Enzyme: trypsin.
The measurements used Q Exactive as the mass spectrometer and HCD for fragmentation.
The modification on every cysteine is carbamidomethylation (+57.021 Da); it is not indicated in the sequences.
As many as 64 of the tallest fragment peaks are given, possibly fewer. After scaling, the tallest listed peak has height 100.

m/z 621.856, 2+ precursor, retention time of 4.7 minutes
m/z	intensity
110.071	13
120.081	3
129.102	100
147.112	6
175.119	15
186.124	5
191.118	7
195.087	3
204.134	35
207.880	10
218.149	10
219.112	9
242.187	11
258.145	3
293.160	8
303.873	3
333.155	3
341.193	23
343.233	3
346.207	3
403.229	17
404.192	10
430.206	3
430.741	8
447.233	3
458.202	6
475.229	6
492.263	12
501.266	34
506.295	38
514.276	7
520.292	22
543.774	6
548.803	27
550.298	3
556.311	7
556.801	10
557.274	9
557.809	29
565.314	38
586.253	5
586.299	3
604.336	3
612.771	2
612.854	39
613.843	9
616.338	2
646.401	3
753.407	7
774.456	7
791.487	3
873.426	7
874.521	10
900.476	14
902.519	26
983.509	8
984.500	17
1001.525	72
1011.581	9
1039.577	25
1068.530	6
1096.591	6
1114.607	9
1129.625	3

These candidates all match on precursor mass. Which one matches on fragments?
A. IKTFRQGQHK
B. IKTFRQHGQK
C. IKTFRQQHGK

Answer C: IKTFRQQHGK. Counting the matched b and y ions gives 13 for A, 13 for B and 18 for C.

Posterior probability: 99%
Assignments:
- immonium H, 110.071
- immonium F, 120.081
- y1-H2O, 129.102
- y1, 147.112
- y2-H2O, 186.124
- HG internal, 195.087
- y2, 204.134
- b2, 242.187
- y3, 341.193
- b3, 343.233
- y8-H2O++, 492.263
- y8++, 501.266
- b8++, 520.292
- b9++, 548.803
- y9-H2O++, 556.311
- y9-NH3++, 556.801
- y9++, 565.314
- precursor-H2O++, 612.854
- b5, 646.401
- y6, 753.407
- b6, 774.456
- a7, 874.521
- y7, 900.476
- b7, 902.519
- y8-H2O, 983.509
- y8-NH3, 984.500
- y8, 1001.525
- a8, 1011.581
- b8, 1039.577
- b9, 1096.591
- y9, 1129.625